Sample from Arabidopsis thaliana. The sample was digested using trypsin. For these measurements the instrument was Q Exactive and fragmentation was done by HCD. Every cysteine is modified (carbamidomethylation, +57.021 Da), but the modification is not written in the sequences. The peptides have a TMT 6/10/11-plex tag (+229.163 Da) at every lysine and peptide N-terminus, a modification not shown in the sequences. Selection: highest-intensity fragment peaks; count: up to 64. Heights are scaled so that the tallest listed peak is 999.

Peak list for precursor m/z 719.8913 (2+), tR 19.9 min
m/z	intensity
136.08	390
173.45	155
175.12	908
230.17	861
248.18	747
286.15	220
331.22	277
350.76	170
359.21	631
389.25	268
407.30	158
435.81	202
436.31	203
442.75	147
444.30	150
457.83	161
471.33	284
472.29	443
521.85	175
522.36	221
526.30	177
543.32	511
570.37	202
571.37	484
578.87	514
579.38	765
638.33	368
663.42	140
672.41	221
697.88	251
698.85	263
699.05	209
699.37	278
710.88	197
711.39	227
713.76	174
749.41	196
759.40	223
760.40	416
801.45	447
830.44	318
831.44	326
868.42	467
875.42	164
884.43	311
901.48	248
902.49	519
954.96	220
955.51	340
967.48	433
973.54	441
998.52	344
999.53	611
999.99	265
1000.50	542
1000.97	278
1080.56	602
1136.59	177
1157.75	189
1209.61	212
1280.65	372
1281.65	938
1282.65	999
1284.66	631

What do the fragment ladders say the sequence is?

The precursor's neutral mass is 1437.768 Da, given m/z 719.8913 and charge 2+.

In the y series, reading runs from the C-terminus and begins at water plus a proton (19.018):
y1 175.12: +156.10 = R
y(n) 638.33: +463.21 = a gap of unknown composition
y(n) 868.42: +230.09 = possibly E + T, or M + V (order not shown)
y(n) 967.48: +99.06 = V
y(n) 1080.56: +113.08 = L/I
Between the last y ion and the whole peptide (MH+): 358.22 = E with the terminal +229.16

b ladder (N-terminus first), start = proton (1.007):
b1 359.21: +358.20 = E with the terminal +229.16
b2 472.29: +113.08 = L/I
b3 571.37: +99.08 = V
b4 672.41: +101.04 = T
b5 801.45: +129.04 = E
b6 902.49: +101.04 = T
b7 973.54: +71.05 = A
b8 1136.59: +163.05 = Y
Last b ion to MH+ minus water: 284.17 = possibly Q + R (order not shown)

Given the precursor mass, the b ion at 1136.59 and the y ion at 175.12 break bonds that are 128.07 apart: Q

Matched peptide: ELVTETAYQR. Calculated mass: 1437.767 Da. Telling L from I takes more than these masses.

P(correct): 0.99
Ion assignments: y1 175.12 | cleaved tag 230.17 | b1 359.21 | y9 1080.56 | b6 902.49 | b3 571.37 | y7 868.42 | b5 801.45 | b2 472.29 | b7 973.54 | y8 967.48 | immonium Y 136.08 | y5 638.33 | a1 331.22 | precursor-H2O²⁺ 13C 711.39 | b4 672.41 | y2-NH3 286.15 | precursor-H2O²⁺ 710.88 | b8 1136.59 | a2 444.30
Likely co-fragmented peptide: KIIGATNPAASEPGTIR [z=3] - y3 389.25 | y7 759.40 | y8 830.44 | y9 901.48 | y10 998.52 | y13 1284.66